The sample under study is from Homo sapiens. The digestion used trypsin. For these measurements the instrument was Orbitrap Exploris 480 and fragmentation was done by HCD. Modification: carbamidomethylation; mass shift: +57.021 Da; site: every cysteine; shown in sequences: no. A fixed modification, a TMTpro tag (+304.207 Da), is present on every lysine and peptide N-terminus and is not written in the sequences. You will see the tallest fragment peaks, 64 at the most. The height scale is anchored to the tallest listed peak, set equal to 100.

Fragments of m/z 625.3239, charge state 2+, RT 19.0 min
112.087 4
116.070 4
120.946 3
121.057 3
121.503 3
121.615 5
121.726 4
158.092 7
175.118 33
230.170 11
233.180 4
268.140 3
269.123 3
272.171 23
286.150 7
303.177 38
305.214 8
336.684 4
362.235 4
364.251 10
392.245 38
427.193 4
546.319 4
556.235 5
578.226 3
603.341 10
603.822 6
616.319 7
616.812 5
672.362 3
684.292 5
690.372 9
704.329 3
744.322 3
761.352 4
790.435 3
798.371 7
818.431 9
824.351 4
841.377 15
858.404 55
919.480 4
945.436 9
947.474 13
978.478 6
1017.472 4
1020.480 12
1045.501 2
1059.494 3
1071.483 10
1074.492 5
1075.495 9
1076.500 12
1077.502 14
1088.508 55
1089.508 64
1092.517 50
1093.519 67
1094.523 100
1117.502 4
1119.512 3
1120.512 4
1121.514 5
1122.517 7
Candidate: SPGGSQEQR, 99%
Elemental formula: C44[13C]7H85N15[15N]2O19
Precursor error: -4.1 ppm
Share of listed intensity explained: 35%
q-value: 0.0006
Source protein: Platelet-derived growth factor subunit B (PDGFB, P01127)
Fragment ions: immonium R-NH3 at 112.087; y1-NH3 at 158.092; y1 at 175.118; y2-NH3 at 286.150; y2 at 303.177; tag ion at 305.214; a1 at 364.251; b1 at 392.245; internal PGGSQ at 427.193; b3 at 546.319; internal PGGSQE at 556.235; b4 at 603.341; p-H2O++ at 616.319; p-NH3++ at 616.812; b5-H2O at 672.362; b5 at 690.372; y6 at 704.329; y7-NH3 at 744.322; y7 at 761.352; a6 at 790.435; b6 at 818.431; y8-NH3 at 841.377; y8 at 858.404; a7 at 919.480; b7 at 947.474